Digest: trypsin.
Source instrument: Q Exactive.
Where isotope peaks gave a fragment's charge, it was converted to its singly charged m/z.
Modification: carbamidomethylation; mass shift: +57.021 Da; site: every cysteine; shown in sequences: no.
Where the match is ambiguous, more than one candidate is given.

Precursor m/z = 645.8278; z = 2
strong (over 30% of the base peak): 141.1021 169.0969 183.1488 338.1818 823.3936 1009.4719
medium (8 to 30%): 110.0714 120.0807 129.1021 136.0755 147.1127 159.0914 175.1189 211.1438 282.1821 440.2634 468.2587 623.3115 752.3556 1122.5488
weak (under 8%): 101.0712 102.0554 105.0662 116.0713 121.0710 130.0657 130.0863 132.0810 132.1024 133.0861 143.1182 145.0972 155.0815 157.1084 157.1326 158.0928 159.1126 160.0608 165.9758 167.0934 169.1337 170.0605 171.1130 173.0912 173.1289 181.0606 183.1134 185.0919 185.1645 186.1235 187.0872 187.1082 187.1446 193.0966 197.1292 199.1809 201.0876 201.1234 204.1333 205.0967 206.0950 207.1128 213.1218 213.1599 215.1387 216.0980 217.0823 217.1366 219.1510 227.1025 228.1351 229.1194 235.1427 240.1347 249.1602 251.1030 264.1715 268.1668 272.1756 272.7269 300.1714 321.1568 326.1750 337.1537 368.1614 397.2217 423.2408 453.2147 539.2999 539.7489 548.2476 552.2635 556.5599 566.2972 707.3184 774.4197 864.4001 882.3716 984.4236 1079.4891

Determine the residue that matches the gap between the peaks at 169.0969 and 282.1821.
Delta = 113.0852; match: leucine or isoleucine (L/I) (residue mass 113.0841).

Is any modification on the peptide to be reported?
No, none.

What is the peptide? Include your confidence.
APLWAEGLDYR - 0.99

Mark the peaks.
102.0554: imm E
136.0755: imm Y
141.1021: a2
143.1182: internal-GL-CO
157.1084: y1-H2O
158.0928: y1-NH3
159.0914: imm W
169.0969: b2
171.1130: internal-GL
173.0912: internal-AE-CO
175.1189: y1
183.1488: internal-PL-CO
201.0876: internal-AE
201.1234: internal-LD-CO
211.1438: internal-PL
229.1194: internal-LD
264.1715: b3-H2O
272.1756: internal-LW-CO
282.1821: b3
300.1714: internal-LW
321.1568: y2-NH3
338.1818: y2
397.2217: internal-PLW
440.2634: a4
453.2147: y3
468.2587: b4
539.2999: b5
566.2972: y4
623.3115: y5
752.3556: y6
823.3936: y7
1009.4719: y8
1122.5488: y9

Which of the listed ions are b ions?
b2, b3, b4 and b5.

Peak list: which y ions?
y1, y2, y3, y4, y5, y6, y7, y8 and y9.

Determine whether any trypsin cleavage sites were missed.
The peptide contains none.

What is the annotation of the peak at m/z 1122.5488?
That peak, m/z 1122.5488, is y9: the last 9 residues (LWAEGLDYR), charge 1+.